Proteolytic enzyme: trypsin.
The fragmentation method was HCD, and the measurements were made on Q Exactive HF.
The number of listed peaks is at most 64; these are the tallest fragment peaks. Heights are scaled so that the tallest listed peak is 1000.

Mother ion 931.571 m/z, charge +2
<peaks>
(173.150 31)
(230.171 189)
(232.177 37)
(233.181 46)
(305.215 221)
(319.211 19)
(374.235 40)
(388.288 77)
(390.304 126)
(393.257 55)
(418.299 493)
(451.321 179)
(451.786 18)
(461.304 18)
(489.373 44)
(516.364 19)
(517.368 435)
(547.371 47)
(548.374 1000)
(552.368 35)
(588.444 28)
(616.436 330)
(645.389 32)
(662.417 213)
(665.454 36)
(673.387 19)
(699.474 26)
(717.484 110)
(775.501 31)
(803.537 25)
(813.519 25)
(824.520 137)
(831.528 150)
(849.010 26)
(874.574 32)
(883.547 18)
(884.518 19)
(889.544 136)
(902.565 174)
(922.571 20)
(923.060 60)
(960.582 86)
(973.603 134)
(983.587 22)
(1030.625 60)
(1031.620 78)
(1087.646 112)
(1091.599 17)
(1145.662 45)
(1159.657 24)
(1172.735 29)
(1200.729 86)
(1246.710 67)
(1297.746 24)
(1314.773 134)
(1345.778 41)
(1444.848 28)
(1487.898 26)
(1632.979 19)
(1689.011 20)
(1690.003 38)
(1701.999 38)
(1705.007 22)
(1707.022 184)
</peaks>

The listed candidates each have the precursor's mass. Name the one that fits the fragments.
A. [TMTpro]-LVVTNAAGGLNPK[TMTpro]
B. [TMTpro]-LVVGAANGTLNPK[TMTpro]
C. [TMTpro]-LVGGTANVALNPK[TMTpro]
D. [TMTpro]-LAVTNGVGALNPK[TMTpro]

A
Matched b and y ions per candidate: 23 for A, 14 for B, 12 for C and 9 for D.

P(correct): 99%
Ions assigned:
* 305.215 = cleaved tag
* 390.304 = a1
* 418.299 = b1
* 451.321 = y1
* 489.373 = a2
* 517.368 = b2
* 548.374 = y2
* 588.444 = a3
* 616.436 = b3
* 645.389 = y3-NH3
* 662.417 = y3
* 673.387 = y11 2+
* 699.474 = b4-H2O
* 717.484 = b4
* 775.501 = y4
* 803.537 = a5
* 813.519 = b5-H2O
* 831.528 = b5
* 874.574 = a6
* 889.544 = y6
* 902.565 = b6
* 922.571 = parent-H2O 2+
* 923.060 = parent-NH3 2+
* 960.582 = y7
* 973.603 = b7
* 1030.625 = b8
* 1031.620 = y8
* 1087.646 = b9
* 1145.662 = y9
* 1172.735 = a10
* 1200.729 = b10
* 1246.710 = y10
* 1297.746 = b11-NH3
* 1314.773 = b11
* 1345.778 = y11
* 1444.848 = y12